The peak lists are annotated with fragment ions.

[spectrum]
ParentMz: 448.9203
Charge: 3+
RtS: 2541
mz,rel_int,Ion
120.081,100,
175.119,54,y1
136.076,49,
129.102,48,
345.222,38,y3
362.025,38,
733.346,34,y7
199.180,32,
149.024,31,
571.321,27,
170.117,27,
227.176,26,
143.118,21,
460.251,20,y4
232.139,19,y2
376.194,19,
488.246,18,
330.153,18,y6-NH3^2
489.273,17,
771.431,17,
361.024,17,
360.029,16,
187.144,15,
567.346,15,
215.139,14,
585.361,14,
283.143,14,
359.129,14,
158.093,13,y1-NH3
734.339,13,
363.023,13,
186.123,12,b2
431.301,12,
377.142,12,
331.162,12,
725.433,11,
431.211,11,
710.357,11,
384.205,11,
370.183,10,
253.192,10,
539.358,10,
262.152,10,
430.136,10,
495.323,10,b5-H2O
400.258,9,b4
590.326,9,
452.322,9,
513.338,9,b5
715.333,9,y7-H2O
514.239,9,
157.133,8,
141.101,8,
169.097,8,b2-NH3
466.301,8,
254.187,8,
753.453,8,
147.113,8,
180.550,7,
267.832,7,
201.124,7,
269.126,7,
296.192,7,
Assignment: GKTLIVGSEDLGR, secure, 99%
Mods: none | Theoretical neutral mass: 1343.7409 Da | Mass error: -1.3 ppm | Explained intensity: 23% | Neutral mass: 1343.739 Da

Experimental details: Trypsin shaving of the conidial surface of four Aspergillus species (A. fumigatus, A. fischeri, A. oerlinghausenensis, A. lentulus) in resting and swollen (4 h germinated) conidia. The aim is to find surface proteins unique to A. fumigatus. Three biological replicates per species. Conditions of this sample: material: conidial surface peptides (trypsin shaving); medium: potato dextrose agar. Proteins were digested with trypsin. Mass spectrometer: Q Exactive HF.